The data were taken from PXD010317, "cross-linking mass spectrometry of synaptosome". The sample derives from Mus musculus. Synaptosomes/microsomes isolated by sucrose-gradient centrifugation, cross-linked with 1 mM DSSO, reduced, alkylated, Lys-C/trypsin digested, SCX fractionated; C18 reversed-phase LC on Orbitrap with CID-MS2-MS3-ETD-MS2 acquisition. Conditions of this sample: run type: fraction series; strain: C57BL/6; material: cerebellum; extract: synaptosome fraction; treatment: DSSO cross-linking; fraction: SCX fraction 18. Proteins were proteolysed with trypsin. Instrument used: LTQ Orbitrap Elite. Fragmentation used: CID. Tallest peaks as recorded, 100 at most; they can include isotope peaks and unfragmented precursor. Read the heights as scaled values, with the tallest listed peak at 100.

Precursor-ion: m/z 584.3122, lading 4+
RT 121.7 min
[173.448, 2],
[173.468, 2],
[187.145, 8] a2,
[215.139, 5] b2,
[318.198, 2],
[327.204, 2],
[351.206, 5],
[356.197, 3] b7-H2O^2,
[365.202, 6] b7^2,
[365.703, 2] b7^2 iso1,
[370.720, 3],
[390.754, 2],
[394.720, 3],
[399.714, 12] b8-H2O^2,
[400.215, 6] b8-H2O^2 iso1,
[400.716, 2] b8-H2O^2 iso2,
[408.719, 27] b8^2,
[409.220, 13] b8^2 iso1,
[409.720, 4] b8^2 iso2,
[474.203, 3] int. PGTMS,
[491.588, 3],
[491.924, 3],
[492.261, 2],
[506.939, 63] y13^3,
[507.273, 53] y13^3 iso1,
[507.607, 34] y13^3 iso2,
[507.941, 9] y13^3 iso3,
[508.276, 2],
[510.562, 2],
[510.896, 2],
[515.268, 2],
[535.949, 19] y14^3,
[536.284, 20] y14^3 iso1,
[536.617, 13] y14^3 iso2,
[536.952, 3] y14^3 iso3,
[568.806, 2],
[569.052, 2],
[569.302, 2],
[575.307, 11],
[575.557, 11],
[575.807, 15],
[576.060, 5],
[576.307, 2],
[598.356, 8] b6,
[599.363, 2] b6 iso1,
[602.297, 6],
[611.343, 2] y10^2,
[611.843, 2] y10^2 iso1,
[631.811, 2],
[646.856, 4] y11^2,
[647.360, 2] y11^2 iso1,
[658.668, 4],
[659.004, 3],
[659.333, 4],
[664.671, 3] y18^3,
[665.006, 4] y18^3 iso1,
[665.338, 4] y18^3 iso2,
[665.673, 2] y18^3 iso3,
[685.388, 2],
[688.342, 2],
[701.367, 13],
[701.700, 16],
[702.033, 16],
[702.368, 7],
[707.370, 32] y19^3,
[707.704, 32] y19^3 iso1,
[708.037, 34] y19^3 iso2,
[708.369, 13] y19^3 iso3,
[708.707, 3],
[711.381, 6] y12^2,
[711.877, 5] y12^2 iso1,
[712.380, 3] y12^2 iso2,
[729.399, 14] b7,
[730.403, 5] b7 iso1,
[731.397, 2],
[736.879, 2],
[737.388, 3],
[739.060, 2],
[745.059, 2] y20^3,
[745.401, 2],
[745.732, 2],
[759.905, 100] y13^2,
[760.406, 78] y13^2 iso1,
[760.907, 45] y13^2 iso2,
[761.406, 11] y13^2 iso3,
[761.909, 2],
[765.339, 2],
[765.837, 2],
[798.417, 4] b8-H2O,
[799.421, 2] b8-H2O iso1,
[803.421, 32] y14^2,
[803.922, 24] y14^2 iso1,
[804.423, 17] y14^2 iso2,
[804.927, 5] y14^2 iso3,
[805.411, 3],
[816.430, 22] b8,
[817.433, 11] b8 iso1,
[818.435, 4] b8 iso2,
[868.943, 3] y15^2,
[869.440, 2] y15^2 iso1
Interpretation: TLKPGTMSPEAFLQEAQVMKK
Confidence: strong, 90%
Monoisotopic mass: 2333.2123 Da
Error: +3.2 ppm
Matched intensity: 82%
Bond coverage: 9 of 20
Species: Mus musculus
Order taken from the database: P4-T6, F12-K21